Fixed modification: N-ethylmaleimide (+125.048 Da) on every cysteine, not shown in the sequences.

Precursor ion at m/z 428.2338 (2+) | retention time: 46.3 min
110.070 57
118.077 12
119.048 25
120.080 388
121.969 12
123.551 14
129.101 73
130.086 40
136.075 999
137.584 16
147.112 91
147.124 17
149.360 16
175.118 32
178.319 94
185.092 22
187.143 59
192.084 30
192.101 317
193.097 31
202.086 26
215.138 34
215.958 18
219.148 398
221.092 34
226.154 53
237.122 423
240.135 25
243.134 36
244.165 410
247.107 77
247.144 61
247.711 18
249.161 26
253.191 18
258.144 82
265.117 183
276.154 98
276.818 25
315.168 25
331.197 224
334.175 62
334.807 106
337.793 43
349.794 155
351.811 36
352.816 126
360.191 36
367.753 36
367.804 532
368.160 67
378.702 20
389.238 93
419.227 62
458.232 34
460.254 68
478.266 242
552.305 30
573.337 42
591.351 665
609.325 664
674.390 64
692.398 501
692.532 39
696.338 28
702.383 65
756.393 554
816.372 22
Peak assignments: imm F (120.080), y1-H2O+ (129.101), y1-NH3+ (130.086), imm Y (136.075), y1+ (147.112), int. SP (185.092), int. TI-CO (187.143), int. TI (215.138), y2-H2O+ (226.154), a2+ (237.122), y2+ (244.165), b2-H2O+ (247.107), b2+ (265.117), y3+ (331.197), b3-H2O+ (360.191), precursor-H2O++ (419.227), y4-H2O+ (460.254), y4+ (478.266), y5-H2O+ (573.337), y5+ (591.351), y6-H2O+ (674.390), y6+ (692.398)
Candidate: YTIFSPK
Conf.: 0.99
Close rivals: -
Mods: none | Molecular formula: C42H62N8O11 | Mass error: -0.9 ppm | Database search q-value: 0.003 | Measured neutral mass: 854.453 Da | Order not fixed by the main ion series: none

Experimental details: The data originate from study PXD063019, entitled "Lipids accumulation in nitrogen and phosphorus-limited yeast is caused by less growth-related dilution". Species listed for the study: Yarrowia lipolytica and Rhodotorula toruloides. The proteins were cleaved with trypsin. Fragmentation was carried out by HCD.